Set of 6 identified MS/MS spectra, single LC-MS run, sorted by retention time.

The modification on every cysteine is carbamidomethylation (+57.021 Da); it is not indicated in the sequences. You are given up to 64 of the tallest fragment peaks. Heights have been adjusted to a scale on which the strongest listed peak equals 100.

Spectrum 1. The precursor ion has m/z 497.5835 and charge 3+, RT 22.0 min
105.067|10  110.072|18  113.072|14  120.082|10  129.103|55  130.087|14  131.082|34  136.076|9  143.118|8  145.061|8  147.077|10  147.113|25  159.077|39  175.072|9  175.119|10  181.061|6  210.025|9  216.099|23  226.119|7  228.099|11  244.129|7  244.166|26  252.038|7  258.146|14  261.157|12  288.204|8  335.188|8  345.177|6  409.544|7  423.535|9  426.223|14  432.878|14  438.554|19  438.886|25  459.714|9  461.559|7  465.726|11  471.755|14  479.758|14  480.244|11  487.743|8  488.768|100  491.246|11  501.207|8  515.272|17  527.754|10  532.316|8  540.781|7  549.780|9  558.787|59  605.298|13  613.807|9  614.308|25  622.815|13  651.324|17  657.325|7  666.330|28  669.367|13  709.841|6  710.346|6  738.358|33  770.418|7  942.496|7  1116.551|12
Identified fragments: 147.113 y1+, 622.815 y11++, 666.330 y12++, 709.841 y13++, 159.077 b2+, 129.103 y1-H2O+, 130.087 y1-NH3+, 613.807 y11-H2O++, 657.325 y12-H2O++, 228.099 b3-H2O+, 131.082 a2+, 491.246 parent-H2O+++, 136.076 immonium Y, 614.308 y11-H2O++ M+1, 710.346 y13++ M+1
Interpretation: ASSGEYISSKSVM[Oxidation]K selected as M+1
Est. probability: 0.85
Share of listed intensity explained: 29%
Neutral mass: 1489.729 Da (M+1 peak)

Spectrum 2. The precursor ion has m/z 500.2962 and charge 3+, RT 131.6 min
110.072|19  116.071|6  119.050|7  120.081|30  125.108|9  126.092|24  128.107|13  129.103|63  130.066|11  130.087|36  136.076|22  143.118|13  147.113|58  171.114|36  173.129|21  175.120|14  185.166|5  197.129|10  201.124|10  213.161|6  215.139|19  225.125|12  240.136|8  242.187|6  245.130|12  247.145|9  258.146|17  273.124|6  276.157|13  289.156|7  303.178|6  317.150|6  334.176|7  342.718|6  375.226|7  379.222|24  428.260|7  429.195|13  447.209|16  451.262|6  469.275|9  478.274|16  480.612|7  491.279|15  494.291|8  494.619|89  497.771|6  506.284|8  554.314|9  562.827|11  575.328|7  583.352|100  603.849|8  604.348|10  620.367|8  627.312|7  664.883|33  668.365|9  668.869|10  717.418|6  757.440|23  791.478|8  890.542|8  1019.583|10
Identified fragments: 147.113 y1+, 276.157 y2+, 375.226 y3+, 342.718 y6++, 583.352 y10++, 664.883 y11++, 171.114 b1+, 334.176 b2+, 506.284 b8++, 562.827 b9++, 129.103 y1-H2O+, 130.087 y1-NH3+, 258.146 y2-H2O+, 130.066 y2-NH3++, 317.150 b2-NH3+, 497.771 b8-NH3++, 554.314 b9-NH3++, 603.849 b10-NH3++, 668.365 b11-NH3++, 143.118 a1+, 494.291 parent-H2O+++, 494.619 parent-NH3+++, 185.166 internal-VI-CO, 197.129 internal-PV, 213.161 internal-VI, 136.076 immonium Y, 604.348 b10-NH3++ M+1, 668.869 b11-NH3++ M+1
Interpretation: [Acetyl]-KYPDRIPVIVEK
Est. probability: 0.90
Share of listed intensity explained: 59%
Neutral mass: 1497.867 Da

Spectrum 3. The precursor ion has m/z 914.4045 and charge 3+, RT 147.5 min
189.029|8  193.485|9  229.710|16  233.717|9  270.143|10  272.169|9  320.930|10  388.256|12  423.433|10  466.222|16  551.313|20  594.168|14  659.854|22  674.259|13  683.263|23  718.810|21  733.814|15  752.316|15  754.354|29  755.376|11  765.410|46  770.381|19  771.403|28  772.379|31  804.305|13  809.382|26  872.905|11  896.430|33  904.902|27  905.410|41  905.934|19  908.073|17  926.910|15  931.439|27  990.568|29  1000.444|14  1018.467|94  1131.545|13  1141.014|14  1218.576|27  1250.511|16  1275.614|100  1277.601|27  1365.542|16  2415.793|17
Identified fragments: 388.256 y3+, 551.313 y4+, 771.403 y6+, 931.439 y7+, 466.222 y7++, 1018.467 y8+, 1131.545 y9+, 1218.576 y10+, 1275.614 y11+, 772.379 b7+, 1250.511 b11+, 1365.542 b12+, 683.263 b12++, 904.902 b17++, 1000.444 y8-H2O+, 754.354 b7-H2O+, 674.259 b12-H2O++, 752.316 b14-H2O++, 908.073 parent-NH3+++, 905.410 b17++ M+1
Interpretation: ESGCKPIGCNM[Oxidation]DVGSLSCGYYQIK selected as M+2
Est. probability: 0.85
Share of listed intensity explained: 57%
Neutral mass: 2740.192 Da (M+2 peak)

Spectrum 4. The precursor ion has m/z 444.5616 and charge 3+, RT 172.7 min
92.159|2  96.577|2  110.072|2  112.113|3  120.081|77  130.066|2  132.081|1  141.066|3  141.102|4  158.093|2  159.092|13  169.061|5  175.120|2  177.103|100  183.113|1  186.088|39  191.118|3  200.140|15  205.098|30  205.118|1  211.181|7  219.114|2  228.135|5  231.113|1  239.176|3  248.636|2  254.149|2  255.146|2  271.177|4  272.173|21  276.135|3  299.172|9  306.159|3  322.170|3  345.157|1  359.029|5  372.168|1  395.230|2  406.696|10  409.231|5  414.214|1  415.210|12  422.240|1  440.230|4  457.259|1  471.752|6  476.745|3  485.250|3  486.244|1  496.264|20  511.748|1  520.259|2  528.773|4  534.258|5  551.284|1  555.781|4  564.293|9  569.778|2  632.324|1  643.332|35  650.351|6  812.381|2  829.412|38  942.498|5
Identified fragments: 175.120 y1+, 272.173 y2+, 409.231 y3+, 205.118 y3++, 496.264 y4+, 248.636 y4++, 643.332 y5+, 322.170 y5++, 829.412 y6+, 415.210 y6++, 942.498 y7+, 471.752 y7++, 528.773 y8++, 276.135 b2+, 158.093 y1-NH3+, 255.146 y2-NH3+, 812.381 y6-NH3+, 406.696 y6-NH3++, 520.259 y8-NH3++, 372.168 b3-H2O+, 485.250 b4-H2O+, 200.140 internal-NL-CO, 228.135 internal-NL, 414.214 internal-NLW, 110.072 immonium H, 120.081 immonium F, 159.092 immonium W
Interpretation: FQNLWFSHPR
Est. probability: 0.99
Share of listed intensity explained: 52%
Neutral mass: 1330.663 Da

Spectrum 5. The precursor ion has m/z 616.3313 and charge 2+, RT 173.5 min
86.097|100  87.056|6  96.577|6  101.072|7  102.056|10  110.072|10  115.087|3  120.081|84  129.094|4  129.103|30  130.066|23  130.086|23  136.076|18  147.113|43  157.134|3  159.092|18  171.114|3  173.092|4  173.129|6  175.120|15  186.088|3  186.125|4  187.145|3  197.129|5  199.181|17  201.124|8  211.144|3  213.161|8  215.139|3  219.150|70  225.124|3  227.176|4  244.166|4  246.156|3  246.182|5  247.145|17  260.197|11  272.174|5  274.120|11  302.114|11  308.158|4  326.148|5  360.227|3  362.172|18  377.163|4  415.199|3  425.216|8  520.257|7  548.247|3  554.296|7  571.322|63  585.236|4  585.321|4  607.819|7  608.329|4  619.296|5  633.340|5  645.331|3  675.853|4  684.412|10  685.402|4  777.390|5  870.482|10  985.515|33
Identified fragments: 147.113 y1+, 246.182 y2+, 360.227 y3+, 571.322 y5+, 684.412 y6+, 870.482 y7+, 985.515 y8+, 247.145 b2+, 362.172 b3+, 548.247 b4+, 129.103 y1-H2O+, 130.086 y1-NH3+, 554.296 y5-NH3+, 219.150 a2+, 520.257 a4+, 607.819 parent-NH3++, 211.144 internal-IP, 274.120 internal-DW-CO, 302.114 internal-DW, 326.148 internal-PNN, 415.199 internal-DWI, 425.216 internal-PNNV, 86.097 immonium L/I, 87.056 immonium N, 120.081 immonium F, 159.092 immonium W
Interpretation: FVDWIPNNVK
Est. probability: 0.99
Share of listed intensity explained: 71%
Neutral mass: 1230.648 Da

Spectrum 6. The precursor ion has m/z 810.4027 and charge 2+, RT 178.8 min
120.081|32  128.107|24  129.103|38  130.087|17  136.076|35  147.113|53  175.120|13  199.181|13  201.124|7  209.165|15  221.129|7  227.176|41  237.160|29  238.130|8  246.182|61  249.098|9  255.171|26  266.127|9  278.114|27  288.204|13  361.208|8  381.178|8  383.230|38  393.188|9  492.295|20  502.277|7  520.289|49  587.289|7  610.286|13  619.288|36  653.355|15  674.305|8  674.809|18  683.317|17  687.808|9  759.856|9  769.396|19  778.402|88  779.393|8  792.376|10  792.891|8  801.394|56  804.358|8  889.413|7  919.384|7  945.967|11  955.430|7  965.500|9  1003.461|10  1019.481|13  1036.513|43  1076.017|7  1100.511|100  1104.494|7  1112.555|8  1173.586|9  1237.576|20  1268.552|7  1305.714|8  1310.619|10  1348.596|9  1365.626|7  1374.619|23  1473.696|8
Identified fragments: 147.113 y1+, 246.182 y2+, 361.208 y3+, 889.413 y7+, 1003.461 y8+, 1100.511 y9+, 1237.576 y10+, 619.288 y10++, 1365.626 y11+, 683.317 y11++, 255.171 b2+, 383.230 b3+, 520.289 b4+, 1374.619 b11+, 687.808 b11++, 1473.696 b12+, 129.103 y1-H2O+, 130.087 y1-NH3+, 610.286 y10-H2O++, 1348.596 y11-NH3+, 674.809 y11-NH3++, 237.160 b2-H2O+, 502.277 b4-H2O+, 128.107 a1+, 227.176 a2+, 492.295 a4+, 801.394 parent-H2O++, 238.130 internal-QH-CO, 266.127 internal-QH, 120.081 immonium F, 136.076 immonium Y
Interpretation: [Acetyl]-LVQHPNSYFMDVK
Est. probability: 0.85
Share of listed intensity explained: 65%
Neutral mass: 1618.791 Da

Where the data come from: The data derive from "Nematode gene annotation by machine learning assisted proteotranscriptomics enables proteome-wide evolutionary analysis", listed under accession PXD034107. The material is from Caenorhabditis elegans. Sample conditions: fraction: gel slice 7. Protein cleavage by trypsin. These are HCD spectra acquired on Q Exactive.